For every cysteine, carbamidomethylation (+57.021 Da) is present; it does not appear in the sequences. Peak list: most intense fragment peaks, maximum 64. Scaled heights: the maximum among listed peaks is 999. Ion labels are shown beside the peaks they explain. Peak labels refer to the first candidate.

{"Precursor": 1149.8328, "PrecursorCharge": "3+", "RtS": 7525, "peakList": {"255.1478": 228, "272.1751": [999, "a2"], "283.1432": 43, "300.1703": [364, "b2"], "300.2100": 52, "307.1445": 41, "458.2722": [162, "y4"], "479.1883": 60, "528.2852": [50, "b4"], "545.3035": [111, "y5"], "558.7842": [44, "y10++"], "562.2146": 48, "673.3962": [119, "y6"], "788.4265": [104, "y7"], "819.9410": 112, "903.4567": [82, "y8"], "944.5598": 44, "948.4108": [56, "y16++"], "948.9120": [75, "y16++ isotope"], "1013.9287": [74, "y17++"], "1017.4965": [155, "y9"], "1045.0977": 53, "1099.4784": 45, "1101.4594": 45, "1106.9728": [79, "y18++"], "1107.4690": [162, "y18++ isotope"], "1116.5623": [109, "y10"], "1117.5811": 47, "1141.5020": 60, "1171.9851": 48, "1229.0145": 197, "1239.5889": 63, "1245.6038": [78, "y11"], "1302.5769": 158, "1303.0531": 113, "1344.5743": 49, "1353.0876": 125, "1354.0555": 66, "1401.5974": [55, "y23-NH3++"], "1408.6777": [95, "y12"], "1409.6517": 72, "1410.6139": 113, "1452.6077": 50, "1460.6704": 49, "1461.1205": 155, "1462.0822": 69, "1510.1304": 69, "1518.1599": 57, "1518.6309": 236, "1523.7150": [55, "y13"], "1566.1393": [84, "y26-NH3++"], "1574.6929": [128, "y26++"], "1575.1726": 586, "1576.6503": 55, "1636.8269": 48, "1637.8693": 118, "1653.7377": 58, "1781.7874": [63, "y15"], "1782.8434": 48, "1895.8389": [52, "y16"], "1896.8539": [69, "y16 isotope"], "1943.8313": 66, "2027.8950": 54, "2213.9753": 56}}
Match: WILDTDTFNEWMNEEDYEVNDDKSPVSR
Assignment confidence: very high
PTMs: none
Matched intensity: 48%
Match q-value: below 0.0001

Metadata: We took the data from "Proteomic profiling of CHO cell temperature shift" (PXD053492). Taxon: Cricetulus griseus. Recorded for this sample: strain: CHO-K1 (monoclonal antibody producing); material: cells; medium: SFM-II; treatment: 37 °C (no shift). The enzyme used for digestion was trypsin. Fragment spectra were generated by HCD and measured on Orbitrap Eclipse.